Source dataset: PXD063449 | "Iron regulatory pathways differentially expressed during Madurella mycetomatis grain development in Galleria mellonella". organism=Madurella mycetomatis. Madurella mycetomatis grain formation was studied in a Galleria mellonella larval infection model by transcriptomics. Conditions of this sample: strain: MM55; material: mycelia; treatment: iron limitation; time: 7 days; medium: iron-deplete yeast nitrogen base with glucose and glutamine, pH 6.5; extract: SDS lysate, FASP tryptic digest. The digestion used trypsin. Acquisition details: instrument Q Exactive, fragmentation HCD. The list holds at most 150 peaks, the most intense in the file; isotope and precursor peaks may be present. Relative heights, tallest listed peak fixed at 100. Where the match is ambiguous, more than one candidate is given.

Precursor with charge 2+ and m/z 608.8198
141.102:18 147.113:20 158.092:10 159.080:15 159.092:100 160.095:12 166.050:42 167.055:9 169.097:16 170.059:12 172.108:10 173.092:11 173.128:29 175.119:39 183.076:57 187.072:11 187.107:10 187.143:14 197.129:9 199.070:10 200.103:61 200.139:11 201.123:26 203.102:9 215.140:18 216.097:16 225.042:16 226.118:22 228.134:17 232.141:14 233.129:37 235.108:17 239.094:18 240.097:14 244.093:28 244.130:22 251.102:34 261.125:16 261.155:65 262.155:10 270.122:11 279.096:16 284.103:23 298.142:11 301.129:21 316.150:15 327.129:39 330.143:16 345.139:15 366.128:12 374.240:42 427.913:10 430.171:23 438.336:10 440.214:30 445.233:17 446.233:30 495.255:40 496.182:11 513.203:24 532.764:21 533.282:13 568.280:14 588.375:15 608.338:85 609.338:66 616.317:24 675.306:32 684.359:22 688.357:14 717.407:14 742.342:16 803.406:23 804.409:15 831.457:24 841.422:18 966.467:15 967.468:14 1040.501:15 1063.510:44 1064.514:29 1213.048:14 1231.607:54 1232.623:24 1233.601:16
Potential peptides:
#1 AQWNETIINK (confidence 0.99)
Chemical formula: C54H85N15O17
Calculated monoisotopic mass: 1215.6248 Da
Precursor mass error: +0.2 ppm
Share of listed intensity explained: 26%
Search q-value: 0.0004
Taxon: Madurella mycetomatis
Specificity: one end was not made by the enzyme
Order taken from the database: A1-Q2, T6-I7
Fragment matches:
Imm-W 159.092
y_2 261.155
b_2 200.103
b_2-NH3 183.076
y_3 374.240
internal NET-H2O 327.129
y_7 831.457
internal WNE 430.171
y_2-NH3 244.130
y_1 147.113
y_5 588.375
internal NET 345.139
y_6 717.407
Imm-W 13C 160.095
a_2 172.108